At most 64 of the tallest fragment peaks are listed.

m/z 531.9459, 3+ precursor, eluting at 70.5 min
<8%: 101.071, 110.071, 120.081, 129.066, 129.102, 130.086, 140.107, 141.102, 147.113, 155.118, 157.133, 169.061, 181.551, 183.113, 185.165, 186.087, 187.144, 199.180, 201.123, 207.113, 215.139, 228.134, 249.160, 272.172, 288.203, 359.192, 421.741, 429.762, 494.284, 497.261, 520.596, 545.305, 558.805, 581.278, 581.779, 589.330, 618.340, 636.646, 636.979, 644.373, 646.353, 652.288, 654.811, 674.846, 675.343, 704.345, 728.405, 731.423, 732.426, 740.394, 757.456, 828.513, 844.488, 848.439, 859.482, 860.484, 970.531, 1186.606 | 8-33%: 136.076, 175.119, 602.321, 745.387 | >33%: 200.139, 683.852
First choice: NIYSEELRETK[Propionyl]R
Estimated confidence: good
Mods: propionylation on K11
Formula: C68H112N20O24
Calculated monoisotopic mass: 1592.8158 Da
Error: +0.0 ppm
Share of listed intensity explained: 60%
Backbone bonds with an ion: 8 of 11
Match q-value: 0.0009
Species: Homo sapiens
Measured neutral mass: 1592.816 Da
Residues whose order the peaks leave open: L7-R8, E9-K11
Marked peaks: [(683.85, "y10++"), (200.14, "a2"), (602.32, "y9++"), (136.08, "immonium Y"), (175.12, "y1"), (429.76, "y6++"), (228.13, "b2"), (675.34, "y10-NH3++"), (674.85, "y10-H2O++"), (558.81, "y8++"), (494.28, "y7++"), (740.39, "y11++"), (970.53, "y7-NH3"), (728.41, "y5-NH3"), (589.33, "y4"), (1186.61, "y9-NH3")]

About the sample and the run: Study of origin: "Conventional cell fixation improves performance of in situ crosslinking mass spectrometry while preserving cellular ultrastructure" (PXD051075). Species listed for the study: Escherichia coli and Homo sapiens. Sample conditions: strain: A549; material: cells; treatment: 4% formaldehyde fixation; dose: 1 mM labeling reagent; time: 30 min labeling; medium: Ham's F-12K with 10% FBS. Protease for the digest: trypsin. Mass spectrometer: Orbitrap Eclipse. Fragmentation method: HCD.